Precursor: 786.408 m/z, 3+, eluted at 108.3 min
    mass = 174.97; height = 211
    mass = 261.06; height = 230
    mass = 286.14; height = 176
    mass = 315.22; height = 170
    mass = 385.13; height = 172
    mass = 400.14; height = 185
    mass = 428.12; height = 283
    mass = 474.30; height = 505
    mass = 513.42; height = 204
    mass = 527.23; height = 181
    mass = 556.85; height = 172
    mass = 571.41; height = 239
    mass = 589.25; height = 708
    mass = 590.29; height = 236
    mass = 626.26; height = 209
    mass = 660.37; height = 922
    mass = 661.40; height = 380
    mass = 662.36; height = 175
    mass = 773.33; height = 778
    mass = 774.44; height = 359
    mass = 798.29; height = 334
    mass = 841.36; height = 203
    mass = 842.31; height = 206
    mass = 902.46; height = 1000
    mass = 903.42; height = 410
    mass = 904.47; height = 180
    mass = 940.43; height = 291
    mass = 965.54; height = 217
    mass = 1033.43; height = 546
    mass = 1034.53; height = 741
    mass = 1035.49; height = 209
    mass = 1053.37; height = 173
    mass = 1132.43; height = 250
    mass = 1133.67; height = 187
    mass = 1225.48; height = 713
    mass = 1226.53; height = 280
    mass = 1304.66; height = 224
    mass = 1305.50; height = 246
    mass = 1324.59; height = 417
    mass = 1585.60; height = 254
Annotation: [(174.97, "y1"), (474.30, "y4"), (589.25, "y5"), (660.37, "y6"), (773.33, "y7"), (902.46, "y8"), (1033.43, "y9"), (1132.43, "y10"), (1304.66, "y12"), (965.54, "y19^2+"), (428.12, "b5"), (626.26, "b7"), (841.36, "b10"), (940.43, "b11"), (1053.37, "b12"), (527.23, "b12^2+"), (1225.48, "b14"), (1324.59, "b15"), (400.14, "a5"), (590.29, "y5 iso1"), (661.40, "y6 iso1"), (774.44, "y7 iso1"), (903.42, "y8 iso1"), (1226.53, "b14 iso1")]
Sequences that fit:
1) GAGELPTGSAVLGDVMEIADSIVR | 0.99
Mods: none; Matched intensity: 71%; Cleavages seen: 13 of 23; Protein's organism: Filifactor alocis; Order taken from the database: G1-L5, P6-T7, G8-A10, G13-D14, S21-V23

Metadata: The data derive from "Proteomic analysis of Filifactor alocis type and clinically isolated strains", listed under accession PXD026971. Species: Filifactor alocis. Conditions of this sample: material: cells; medium: fastidious anaerobe agar; time: 3 days; extract: tryptic digest (PreOmics iST). Proteolysis: trypsin. The instrument was Orbitrap Fusion, and the fragmentation method was HCD. MS2 resolution: low (0.5 m/z tolerance).